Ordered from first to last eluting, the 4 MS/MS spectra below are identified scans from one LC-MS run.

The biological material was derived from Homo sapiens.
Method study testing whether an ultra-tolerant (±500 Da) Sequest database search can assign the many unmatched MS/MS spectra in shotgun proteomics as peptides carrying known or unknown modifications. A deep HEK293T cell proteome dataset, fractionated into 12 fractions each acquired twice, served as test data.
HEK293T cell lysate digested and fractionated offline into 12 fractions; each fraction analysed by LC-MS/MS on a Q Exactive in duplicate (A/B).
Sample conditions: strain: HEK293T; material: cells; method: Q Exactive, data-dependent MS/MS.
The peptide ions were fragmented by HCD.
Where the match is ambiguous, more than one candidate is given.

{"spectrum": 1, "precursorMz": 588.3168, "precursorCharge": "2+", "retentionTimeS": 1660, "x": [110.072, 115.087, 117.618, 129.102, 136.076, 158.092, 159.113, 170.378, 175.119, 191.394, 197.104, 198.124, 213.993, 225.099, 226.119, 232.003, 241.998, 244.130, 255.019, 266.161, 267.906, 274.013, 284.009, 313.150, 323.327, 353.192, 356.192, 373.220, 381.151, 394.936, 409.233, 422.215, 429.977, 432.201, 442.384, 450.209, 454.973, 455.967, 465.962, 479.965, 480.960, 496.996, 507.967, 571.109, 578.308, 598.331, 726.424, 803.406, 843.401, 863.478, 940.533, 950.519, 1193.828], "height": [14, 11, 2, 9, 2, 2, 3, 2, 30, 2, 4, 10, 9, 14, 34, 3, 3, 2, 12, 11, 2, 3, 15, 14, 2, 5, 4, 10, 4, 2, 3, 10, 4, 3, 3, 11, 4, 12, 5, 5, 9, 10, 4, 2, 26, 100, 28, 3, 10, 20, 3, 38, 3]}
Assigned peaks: y1 +R (175.119), y3 +PT (373.220), y5 +PQ (598.331), y6 +K (726.424), y7 +H (863.478), y8 +S (950.519), b2 +PQ (226.119), b3 +S (313.150), b4 +H (450.209), b5 +K (578.308), y1-NH3 (158.092), y3-NH3 (356.192), b4-H2O (432.201), a2 (198.124), a4 (422.215), internal SH-CO (197.104), internal SH (225.099), internal HK (266.161), internal SHK (353.192), immonium H (110.072)
Candidate peptides: {"PQSHKPQPTR": "99%"}
Modifications: none
Share of listed intensity explained: 70%
Protein match: La-related protein 1 (LARP1, Q6PKG0)
Residues: 189-198
Measured neutral mass: 1174.619 Da

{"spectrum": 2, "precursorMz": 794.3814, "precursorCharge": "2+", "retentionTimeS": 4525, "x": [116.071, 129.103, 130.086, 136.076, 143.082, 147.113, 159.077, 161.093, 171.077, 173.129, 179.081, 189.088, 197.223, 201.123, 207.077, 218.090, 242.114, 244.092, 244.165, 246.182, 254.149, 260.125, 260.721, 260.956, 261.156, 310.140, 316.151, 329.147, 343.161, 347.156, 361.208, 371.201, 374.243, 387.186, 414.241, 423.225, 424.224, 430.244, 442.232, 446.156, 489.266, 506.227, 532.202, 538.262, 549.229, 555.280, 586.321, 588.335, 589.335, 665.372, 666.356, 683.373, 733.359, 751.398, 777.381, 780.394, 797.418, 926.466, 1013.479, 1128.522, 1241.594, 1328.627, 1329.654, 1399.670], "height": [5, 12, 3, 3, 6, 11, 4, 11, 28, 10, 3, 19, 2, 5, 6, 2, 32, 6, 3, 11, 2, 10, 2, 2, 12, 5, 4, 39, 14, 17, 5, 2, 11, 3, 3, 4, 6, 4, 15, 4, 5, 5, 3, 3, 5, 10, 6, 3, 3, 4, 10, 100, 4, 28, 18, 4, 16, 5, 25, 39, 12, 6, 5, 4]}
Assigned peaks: y1 +K (147.113), y2 +N (261.156), y3 +L (374.243), y4 +D (489.266), y5 +P (586.321), y6 +P (683.373), y7 +N (797.418), y8 +E (926.466), y9 +S (1013.479), y10 +D (1128.522), y11 +I (1241.594), y12 +S (1328.627), y13 +A (1399.670), b2 +ST (189.088), b3 +A (260.125), b4 +S (347.156), y1-H2O (129.103), y1-NH3 (130.086), y6-H2O (665.372), y6-NH3 (666.356), y7-NH3 (780.394), b2-H2O (171.077), b3-H2O (242.114), b4-H2O (329.147), b5-H2O (442.232), a2 (161.093), internal AS (159.077), internal SI-CO (173.129), internal SI (201.123), internal EN (244.092), internal PPD (310.140), internal SID (316.151), internal DLN (343.161), internal ASID (387.186), internal PPDL (423.225), internal DSEN (446.156)
Candidate peptides: {"STASIDSENPPDLNK": "99%"}
Modifications: none
Share of listed intensity explained: 77%
Protein match: DNA-dependent protein kinase catalytic subunit (PRKDC, P78527)
Residues: 3015-3029
Measured neutral mass: 1586.748 Da

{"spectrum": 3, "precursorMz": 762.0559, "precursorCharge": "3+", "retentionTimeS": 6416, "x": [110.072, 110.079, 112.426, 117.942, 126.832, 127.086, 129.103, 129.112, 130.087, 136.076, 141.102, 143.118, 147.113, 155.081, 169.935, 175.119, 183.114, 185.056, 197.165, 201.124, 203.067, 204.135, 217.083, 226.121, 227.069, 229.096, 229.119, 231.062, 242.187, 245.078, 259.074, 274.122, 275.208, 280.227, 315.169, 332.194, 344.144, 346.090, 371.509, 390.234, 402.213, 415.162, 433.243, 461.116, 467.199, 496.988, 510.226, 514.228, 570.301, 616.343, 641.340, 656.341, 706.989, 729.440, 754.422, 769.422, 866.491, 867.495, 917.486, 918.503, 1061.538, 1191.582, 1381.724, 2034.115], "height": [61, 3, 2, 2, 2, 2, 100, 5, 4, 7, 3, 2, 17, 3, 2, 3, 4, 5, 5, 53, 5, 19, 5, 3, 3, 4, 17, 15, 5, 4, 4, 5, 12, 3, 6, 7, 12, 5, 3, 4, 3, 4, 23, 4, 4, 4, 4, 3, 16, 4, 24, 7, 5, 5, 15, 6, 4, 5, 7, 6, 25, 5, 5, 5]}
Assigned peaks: y1 +K (147.113), y2 +G (204.135), y3 +Q (332.194), y4 +T (433.243), y5 +H (570.301), y6 +A (641.340), y7 +L (754.422), y8 +Y (917.486), y10 +GS (1061.538), b2 +KL (242.187), b3 +C[Carbamidomethyl] (402.213), b5 +LT (616.343), b6 +L (729.440), b7 +H (866.491), y1-H2O (129.103), y1-NH3 (130.087), y3-NH3 (315.169), internal NN (229.096), internal LC[Carbamidomethyl] (274.122), immonium H (110.072), immonium Y (136.076), b7 isotope (867.495)
Candidate peptides: {"KLC[Carbamidomethyl]LTLHNNEGSYLAHTQGK": "99%"}
Modifications: carbamidomethylation on C3
Share of listed intensity explained: 59%
Protein match: Splicing factor 3A subunit 2 (SF3A2, Q15428)
Residues: 57-76
Measured neutral mass: 2283.146 Da

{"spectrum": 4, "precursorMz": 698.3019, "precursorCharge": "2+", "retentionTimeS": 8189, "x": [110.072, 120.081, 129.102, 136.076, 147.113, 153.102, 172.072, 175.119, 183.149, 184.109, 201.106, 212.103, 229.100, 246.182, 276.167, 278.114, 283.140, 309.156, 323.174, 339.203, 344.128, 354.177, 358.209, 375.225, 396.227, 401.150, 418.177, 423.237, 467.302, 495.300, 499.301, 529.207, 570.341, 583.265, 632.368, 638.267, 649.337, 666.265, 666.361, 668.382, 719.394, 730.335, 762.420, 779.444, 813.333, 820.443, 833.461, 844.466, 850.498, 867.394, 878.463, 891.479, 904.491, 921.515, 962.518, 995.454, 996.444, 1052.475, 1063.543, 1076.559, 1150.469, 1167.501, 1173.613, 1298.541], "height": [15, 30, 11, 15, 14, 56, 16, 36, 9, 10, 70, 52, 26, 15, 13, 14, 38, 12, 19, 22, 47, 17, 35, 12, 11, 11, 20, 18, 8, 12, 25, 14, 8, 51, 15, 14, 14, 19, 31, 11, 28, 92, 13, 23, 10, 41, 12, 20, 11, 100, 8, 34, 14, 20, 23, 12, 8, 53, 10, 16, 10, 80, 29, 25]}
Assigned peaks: y1 +R (175.119), y2 +T (276.167), y3 +F (423.237), y4 +C[Carbamidomethyl] (583.265), y5 +F (730.335), y6 +H (867.394), y7 +Q (995.454), y8 +G (1052.475), y9 +D (1167.501), y10 +M (1298.541), b2 +PM (229.100), b3 +D (344.128), b4 +G (401.150), b5 +Q (529.207), b6 +H (666.265), b7 +F (813.333), y9-NH3 (1150.469), a2 (201.106), immonium H (110.072), immonium F (120.081)
Candidate peptides: {"PMDGQHFC[Carbamidomethyl]FTR": "99%"}
Modifications: carbamidomethylation on C8
Share of listed intensity explained: 46%
Protein match: Aldehyde dehydrogenase X, mitochondrial (ALDH1B1, P30837)
Residues: 162-172
Measured neutral mass: 1394.589 Da
Likely interfering peptide: PLQGVGNLAAPNAATSSAVEVK [z=3] - y1 (147.113), y2 (246.182), b3 (339.203), y3 (375.225), b4 (396.227), b7 (666.361), y7 (719.394), b8 (779.444), y8 (820.443), y9 (891.479), b10 (921.515), y10 (962.518), y11 (1076.559), y12 (1173.613)